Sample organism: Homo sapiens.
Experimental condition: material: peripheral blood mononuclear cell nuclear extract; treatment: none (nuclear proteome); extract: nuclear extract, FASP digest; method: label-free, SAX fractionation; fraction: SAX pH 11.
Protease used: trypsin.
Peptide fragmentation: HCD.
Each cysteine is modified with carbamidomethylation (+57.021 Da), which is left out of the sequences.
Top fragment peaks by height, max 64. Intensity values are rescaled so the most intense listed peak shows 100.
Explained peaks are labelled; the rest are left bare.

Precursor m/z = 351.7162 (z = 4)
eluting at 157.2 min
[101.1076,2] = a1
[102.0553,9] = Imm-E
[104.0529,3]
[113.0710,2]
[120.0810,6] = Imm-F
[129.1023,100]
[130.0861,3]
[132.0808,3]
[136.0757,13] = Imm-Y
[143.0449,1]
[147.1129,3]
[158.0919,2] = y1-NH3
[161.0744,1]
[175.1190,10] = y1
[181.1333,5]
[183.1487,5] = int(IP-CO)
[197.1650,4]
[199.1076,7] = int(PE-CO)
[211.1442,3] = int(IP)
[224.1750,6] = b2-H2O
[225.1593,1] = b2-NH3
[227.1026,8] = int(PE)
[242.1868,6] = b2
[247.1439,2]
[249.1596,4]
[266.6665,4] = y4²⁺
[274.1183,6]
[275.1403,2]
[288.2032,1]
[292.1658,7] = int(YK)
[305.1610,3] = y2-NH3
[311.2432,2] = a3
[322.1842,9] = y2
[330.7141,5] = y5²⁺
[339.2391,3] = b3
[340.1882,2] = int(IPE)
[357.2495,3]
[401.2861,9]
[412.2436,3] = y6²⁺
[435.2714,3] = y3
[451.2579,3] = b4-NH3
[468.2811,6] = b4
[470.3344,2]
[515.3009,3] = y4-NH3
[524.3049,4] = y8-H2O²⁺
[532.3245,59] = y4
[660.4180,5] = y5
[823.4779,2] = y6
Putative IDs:
1. KIPELYKPIFR	0.99
Modifications: none | Chemical formula: C69H110N16O15 | Matched intensity: 57% | Cleavages seen: 9 of 10 | Taxon: Homo sapiens | Observed mass: 1402.836 Da | Residues the ladder does not order: K1-I2